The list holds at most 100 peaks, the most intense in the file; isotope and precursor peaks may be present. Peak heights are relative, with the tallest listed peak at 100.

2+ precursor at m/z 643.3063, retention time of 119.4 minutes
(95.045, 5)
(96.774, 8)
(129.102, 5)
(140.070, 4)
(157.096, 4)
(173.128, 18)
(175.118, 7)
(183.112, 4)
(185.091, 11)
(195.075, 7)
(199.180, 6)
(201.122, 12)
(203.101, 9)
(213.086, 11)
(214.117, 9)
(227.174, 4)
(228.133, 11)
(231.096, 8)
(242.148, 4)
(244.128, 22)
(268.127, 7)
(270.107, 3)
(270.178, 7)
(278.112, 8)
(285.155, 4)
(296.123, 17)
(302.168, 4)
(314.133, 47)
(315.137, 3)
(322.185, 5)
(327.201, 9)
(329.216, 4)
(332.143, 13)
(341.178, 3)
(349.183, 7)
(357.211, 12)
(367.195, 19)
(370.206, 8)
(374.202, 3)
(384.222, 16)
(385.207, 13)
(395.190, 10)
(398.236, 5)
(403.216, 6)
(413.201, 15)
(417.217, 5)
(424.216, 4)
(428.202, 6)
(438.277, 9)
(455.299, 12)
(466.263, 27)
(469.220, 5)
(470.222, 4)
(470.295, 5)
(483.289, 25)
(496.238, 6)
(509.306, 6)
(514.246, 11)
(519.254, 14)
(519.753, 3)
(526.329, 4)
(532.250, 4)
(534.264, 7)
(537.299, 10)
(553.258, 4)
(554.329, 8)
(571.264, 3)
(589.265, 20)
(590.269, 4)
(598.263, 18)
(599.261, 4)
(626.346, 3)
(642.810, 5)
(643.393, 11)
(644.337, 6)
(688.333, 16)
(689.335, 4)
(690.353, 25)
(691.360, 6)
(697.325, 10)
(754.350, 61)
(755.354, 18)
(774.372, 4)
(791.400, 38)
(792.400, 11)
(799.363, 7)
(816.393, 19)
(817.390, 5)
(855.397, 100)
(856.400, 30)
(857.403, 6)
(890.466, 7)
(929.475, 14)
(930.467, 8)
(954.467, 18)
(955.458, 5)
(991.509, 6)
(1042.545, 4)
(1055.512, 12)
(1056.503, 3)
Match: ETTVTGVEM[+15.9949]FR, 0.99
Molecular formula: C54H88N14O20S
Share of listed intensity explained: 51%
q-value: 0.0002
Observed mass: 1284.598 Da
Annotation:
- y1, 175.118
- a2, 203.101
- b2-H2O, 213.086
- b2, 231.096
- internal TTV, 302.168
- b3-H2O, 314.133
- b3-H2O isotope, 315.137
- y2, 322.185
- b3, 332.143
- internal VTGV, 357.211
- internal TTVT, 403.216
- b4-H2O, 413.201
- y7++, 428.202
- y3, 469.220
- b5-H2O, 514.246
- y9-H2O++, 519.254
- y9-H2O++ isotope, 519.753
- y4-CH4SO, 534.264
- b6-H2O, 571.264
- y4, 598.263
- y4 isotope, 599.261
- y6-CH4SO, 690.353
- y6-CH4SO isotope, 691.360
- y5, 697.325
- y6, 754.350
- y6 isotope, 755.354
- y7-CH4SO, 791.400
- y7-CH4SO isotope, 792.400
- y7, 855.397
- y7 isotope, 856.400
- y7 2nd isotope, 857.403
- y8-CH4SO, 890.466
- y8, 954.467
- y9-CH4SO, 991.509
- y9, 1055.512

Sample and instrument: Digestion protease: trypsin. The mass spectrometer used was Q Exactive, with HCD as the fragmentation method.